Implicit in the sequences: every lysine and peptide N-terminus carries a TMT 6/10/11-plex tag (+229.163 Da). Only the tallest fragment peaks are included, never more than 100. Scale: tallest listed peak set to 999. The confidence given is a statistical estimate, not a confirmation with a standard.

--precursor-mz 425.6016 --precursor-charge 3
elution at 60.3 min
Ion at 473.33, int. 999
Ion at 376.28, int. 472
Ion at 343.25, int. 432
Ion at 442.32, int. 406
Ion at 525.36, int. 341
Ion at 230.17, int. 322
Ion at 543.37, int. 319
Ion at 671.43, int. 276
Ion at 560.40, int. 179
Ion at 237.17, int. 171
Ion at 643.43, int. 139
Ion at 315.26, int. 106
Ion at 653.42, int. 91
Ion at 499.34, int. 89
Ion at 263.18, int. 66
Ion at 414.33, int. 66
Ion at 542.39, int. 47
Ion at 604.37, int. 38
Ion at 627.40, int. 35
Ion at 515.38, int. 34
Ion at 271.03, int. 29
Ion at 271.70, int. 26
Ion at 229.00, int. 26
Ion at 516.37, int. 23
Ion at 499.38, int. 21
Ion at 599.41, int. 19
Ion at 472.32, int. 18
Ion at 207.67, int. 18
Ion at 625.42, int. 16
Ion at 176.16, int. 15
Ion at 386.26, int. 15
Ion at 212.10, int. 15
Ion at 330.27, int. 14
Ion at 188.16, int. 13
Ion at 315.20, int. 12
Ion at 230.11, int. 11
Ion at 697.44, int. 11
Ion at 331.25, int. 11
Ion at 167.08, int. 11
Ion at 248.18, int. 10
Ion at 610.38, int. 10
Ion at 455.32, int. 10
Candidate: LVTQMPK [firm, 99%]
Modifications: only the fixed ones; Calculated monoisotopic mass: 1273.7834 Da; Intensity explained: 85%; Cleavages seen: 6 of 6; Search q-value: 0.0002; From protein: GH20621p (Jhbp13, Q9VK12); Location: 117-123; Residues whose order the peaks leave open: none
Ion assignments: internal-TQ-H2O = 212.10, internal-TQ = 230.11, cleaved tag = 230.17, y2++ = 237.17, a1+ = 315.26, b1+ = 343.25, y1+ = 376.28, a2+ = 414.33, b2+ = 442.32, y2-H2O+ = 455.32, y2+ = 473.33, a3+ = 515.38, b3-H2O+ = 525.36, b3+ = 543.37, y3+ = 604.37, a4+ = 643.43, b4-H2O+ = 653.42, b4+ = 671.43

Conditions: Sampled organism(s): Drosophila melanogaster. The sample: run type: fraction series; strain: w1118; material: thorax (skeletal muscle), male; mixed conditions: age 1 week and 8 weeks; fraction: 9. Digestion enzyme: trypsin. Mass spectrometer Orbitrap Fusion, fragmentation HCD.